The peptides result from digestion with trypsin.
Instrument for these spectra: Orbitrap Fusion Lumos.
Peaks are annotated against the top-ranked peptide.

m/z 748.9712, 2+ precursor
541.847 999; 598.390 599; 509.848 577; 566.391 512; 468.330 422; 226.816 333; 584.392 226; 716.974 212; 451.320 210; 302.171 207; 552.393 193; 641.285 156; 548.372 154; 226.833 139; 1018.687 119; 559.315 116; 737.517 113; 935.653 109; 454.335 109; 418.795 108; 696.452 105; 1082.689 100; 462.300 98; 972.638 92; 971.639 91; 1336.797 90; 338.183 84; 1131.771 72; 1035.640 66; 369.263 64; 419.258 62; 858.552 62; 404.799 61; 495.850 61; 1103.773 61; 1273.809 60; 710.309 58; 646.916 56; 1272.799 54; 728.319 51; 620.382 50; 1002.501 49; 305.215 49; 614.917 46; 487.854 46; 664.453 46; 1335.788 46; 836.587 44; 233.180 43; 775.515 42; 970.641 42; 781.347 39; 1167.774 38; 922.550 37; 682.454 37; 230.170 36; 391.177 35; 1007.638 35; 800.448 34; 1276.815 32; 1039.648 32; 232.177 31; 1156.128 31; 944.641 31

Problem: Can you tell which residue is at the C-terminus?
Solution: Serine [S].

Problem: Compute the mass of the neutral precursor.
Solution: The m/z less the proton mass (1.00728), all multiplied by 2, is 1495.928 Da.

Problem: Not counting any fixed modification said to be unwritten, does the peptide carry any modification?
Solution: Yes. Modification list: a TMTpro tag on the N-terminus, a TMTpro tag on K1 and oxidation on M4.

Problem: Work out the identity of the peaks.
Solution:
y3 302.171
cleaved tag 305.215
b4++ 541.847
b5++ 598.390
b6++ 646.916
b7++ 696.452
precursor-CH4SO++ 716.974
b1 737.517
b2 836.587
b3 935.653
b4-CH4SO 1018.687
b4 1082.689
b5-CH4SO 1131.771

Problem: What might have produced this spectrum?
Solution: [TMTpro]-K[TMTpro]VVM[Oxidation]IPVS
Reliability: 99%

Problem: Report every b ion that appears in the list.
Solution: b1, b2, b3, b4, b5, b6 and b7.